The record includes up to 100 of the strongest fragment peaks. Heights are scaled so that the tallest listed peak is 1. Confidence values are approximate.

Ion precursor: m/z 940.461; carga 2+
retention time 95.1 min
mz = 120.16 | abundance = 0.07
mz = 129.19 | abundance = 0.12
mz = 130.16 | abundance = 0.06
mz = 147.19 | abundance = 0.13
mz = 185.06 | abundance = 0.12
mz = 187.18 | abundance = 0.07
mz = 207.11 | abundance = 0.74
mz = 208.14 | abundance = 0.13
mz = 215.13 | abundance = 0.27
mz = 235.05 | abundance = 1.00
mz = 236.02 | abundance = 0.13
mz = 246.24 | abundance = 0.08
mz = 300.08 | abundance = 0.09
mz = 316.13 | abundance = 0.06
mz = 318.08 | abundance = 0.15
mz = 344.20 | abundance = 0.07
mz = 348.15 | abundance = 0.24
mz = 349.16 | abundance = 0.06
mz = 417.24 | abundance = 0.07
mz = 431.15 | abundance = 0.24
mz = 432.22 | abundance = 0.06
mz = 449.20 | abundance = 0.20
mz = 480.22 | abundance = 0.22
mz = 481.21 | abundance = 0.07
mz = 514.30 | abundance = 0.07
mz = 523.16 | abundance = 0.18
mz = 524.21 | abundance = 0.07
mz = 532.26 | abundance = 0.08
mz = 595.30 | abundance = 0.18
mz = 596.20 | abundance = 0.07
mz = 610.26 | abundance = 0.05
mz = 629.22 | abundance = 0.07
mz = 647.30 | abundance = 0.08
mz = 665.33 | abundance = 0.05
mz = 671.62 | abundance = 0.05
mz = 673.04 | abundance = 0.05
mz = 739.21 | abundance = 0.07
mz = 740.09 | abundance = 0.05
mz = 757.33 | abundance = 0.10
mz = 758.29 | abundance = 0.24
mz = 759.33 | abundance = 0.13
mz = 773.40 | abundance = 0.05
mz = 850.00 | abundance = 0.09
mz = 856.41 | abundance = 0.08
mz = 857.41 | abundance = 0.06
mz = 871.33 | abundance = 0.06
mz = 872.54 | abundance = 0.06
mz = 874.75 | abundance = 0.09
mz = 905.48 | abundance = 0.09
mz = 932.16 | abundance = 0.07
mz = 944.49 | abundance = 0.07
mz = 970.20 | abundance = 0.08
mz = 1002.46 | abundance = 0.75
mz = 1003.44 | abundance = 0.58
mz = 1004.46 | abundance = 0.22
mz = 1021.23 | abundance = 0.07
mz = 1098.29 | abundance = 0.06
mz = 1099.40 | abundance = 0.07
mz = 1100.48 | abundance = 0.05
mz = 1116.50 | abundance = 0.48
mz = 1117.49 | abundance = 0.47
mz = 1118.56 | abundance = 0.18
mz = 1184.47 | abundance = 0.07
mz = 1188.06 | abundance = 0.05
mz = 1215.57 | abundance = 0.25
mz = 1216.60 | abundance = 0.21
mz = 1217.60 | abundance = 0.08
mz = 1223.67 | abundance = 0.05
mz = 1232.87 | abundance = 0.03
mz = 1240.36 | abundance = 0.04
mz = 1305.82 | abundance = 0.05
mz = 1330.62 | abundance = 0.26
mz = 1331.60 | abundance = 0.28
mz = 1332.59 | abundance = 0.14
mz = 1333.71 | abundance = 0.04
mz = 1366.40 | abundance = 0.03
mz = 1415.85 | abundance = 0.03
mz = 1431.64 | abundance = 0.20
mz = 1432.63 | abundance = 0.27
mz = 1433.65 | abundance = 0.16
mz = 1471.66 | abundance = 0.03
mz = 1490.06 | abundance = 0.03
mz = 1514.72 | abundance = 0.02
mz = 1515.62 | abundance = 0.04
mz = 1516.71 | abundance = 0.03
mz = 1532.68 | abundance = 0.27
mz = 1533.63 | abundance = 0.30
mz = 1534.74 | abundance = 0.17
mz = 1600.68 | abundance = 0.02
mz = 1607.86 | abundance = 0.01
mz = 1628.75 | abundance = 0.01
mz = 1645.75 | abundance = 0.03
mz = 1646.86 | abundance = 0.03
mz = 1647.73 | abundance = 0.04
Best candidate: SFITTDVNPFYDSFVK
Estimated probability: 99%
Molecular formula: C89H126N18O27; Calculated mass: 1878.9040 Da; Cleavages seen: 13 of 15; Residues the ladder does not order: S1-F2, S13-F14
Peak identities:
ion	m/z
b2	235.05
y8	1002.46
a2	207.11
y8 iso1	1003.44
y9	1116.50
y13 iso1	1533.63
y13	1532.68
y11	1330.62
y10	1215.57
y6	758.29
b3	348.15
b4-H2O	431.15
y4	480.22
y10 iso1	1216.60
y12	1431.64
b4	449.20
y5	595.30
y1	147.19
y6 iso1	759.33
y7	905.48
b5-H2O	532.26
y2	246.24
b6-H2O	647.30
F immonium	120.16
y4 iso1	481.21
y5 iso1	596.20
y9-NH3	1099.40
y9-NH3 iso1	1100.48
b6	665.33
y13-NH3	1515.62
y13-NH3 iso1	1516.71
y14	1645.75
y14 iso1	1646.86
y13-H2O	1514.72
y14-NH3	1628.75

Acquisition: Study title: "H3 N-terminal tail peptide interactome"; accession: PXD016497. The analysed material came from Xenopus laevis. The digest was prepared with trypsin. Spectra from Orbitrap Fusion, fragmentation method HCD. MS2 resolution: low (0.5 m/z tolerance).